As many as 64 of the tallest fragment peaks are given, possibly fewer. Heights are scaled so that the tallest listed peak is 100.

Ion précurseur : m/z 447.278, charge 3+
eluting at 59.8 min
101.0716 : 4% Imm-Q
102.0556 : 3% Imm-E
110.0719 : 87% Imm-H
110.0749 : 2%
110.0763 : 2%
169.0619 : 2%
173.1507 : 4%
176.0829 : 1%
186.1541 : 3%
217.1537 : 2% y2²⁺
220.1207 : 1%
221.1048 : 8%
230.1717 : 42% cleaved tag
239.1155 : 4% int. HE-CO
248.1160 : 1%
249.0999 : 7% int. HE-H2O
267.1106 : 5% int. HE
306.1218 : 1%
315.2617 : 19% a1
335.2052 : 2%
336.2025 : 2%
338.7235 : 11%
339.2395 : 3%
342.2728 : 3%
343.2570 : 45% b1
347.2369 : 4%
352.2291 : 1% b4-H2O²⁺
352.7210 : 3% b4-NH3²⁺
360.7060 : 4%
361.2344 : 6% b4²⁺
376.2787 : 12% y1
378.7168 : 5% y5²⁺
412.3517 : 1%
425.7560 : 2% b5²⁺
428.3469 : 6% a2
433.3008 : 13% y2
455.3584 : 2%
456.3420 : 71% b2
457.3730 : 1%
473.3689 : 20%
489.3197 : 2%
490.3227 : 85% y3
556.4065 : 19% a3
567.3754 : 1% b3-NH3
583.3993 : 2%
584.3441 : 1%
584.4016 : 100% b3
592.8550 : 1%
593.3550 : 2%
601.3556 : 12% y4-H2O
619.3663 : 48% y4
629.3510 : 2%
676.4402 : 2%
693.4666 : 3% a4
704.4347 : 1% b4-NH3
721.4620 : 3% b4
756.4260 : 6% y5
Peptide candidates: {"[TMT6plex]-ILQHEGGK[TMT6plex]": "secure, 99%"}
Mods: a TMT 6/10/11-plex tag on the N-terminus and a TMT 6/10/11-plex tag on K8
Share of listed intensity explained: 87%
Bonds covered: 7 of 7
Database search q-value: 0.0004
Source protein: Metal dependent phosphohydrolase (Dhaf_4405, B8FVK8)
Protein's organism: Desulfitobacterium hafniense
Measured neutral mass: 1338.812 Da

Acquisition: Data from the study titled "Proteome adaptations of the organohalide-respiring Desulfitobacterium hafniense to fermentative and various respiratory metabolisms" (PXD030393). The analysed material came from Desulfitobacterium hafniense DCB-2. Experimental condition: strain: DCB-2; material: cells; extract: OFF-Gel peptide fraction; fraction: 09. Proteolysis was carried out with trypsin. The fragmentation method was HCD, and the measurements were made on Orbitrap Fusion Lumos.